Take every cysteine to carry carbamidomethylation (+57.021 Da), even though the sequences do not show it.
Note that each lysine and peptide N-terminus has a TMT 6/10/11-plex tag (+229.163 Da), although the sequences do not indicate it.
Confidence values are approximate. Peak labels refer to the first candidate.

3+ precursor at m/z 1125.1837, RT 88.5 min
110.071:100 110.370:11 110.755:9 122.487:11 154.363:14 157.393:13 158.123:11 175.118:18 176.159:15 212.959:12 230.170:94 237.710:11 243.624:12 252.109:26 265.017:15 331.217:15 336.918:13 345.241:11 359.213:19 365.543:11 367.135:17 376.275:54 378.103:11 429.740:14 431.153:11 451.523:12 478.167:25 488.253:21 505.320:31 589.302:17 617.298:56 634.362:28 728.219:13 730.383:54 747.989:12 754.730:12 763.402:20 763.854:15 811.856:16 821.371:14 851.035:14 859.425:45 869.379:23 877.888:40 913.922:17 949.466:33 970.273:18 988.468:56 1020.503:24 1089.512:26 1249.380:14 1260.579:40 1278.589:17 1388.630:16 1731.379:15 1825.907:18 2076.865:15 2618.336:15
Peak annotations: 110.07 is H immonium, 230.17 is tag ion, 252.11 is HN internal, 331.22 is a1, 359.21 is b1, 367.14 is HND internal, 376.28 is y1, 488.25 is b2, 505.32 is y2, 589.30 is a3, 617.30 is b3, 634.36 is y3, 730.38 is b4, 763.40 is y4, 811.86 is b12-NH3^2, 859.43 is b5, 869.38 is b13-NH3^2, 877.89 is b13^2, 949.47 is y6, 988.47 is b6, 1020.50 is y7, 1089.51 is b7, 1260.58 is b9, 1278.59 is y9, 1388.63 is b10
Candidate: EEELEETGNQHNDVEIEEAGEEEEK
P(correct): 0.99
Chemical formula: C133[13C]8H219N33[15N]2O60
Intensity explained: 66%
Bond coverage: 17 of 24
Protein match: Pinin (PNN, Q9H307)
Location: 316-340
Precursor neutral mass: 3372.529 Da
Residues the ladder does not order: G8-N9, H11-D13, V14-I16, G20-E21

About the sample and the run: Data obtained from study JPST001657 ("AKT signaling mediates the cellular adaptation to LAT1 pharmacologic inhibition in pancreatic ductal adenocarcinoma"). The sample originates from Homo sapiens. Recorded for this sample: strain: MIA PaCa-2; material: cells. The proteins were cleaved with trypsin. Acquisition instrument: Q Exactive.